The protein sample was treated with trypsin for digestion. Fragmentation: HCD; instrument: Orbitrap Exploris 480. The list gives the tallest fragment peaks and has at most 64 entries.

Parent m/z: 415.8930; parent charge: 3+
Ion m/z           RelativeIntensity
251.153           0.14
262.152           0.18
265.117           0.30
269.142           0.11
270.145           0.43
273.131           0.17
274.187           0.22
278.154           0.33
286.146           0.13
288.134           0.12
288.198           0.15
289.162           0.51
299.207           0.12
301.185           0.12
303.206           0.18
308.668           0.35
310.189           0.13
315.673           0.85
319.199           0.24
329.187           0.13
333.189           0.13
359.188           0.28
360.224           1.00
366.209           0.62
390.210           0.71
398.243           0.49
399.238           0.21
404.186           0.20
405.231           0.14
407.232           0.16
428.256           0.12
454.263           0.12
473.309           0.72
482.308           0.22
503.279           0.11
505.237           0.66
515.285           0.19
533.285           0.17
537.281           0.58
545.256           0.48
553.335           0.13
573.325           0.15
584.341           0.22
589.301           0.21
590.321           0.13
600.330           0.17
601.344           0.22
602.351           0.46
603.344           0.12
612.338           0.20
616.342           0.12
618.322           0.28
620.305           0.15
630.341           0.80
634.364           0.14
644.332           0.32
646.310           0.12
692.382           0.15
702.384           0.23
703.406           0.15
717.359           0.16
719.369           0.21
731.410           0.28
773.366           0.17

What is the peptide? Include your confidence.
1. TAKEDVELGGVK (confidence 99%)

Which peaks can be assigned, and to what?
* 360.224 = y4
* 473.309 = y5
* 545.256 = b5
* 602.351 = y6
* 644.332 = b6
* 584.341 = y6-H2O
* 303.206 = y3
* 773.366 = b7
* 273.131 = b5 2+
* 301.185 = b3
Looks chimeric with: AKDTLTITDNR, 3+, precursor 416.56. Ions: y2 289.162, y3 404.186, y4 505.237, y5 618.322, b6 630.341, y6 719.369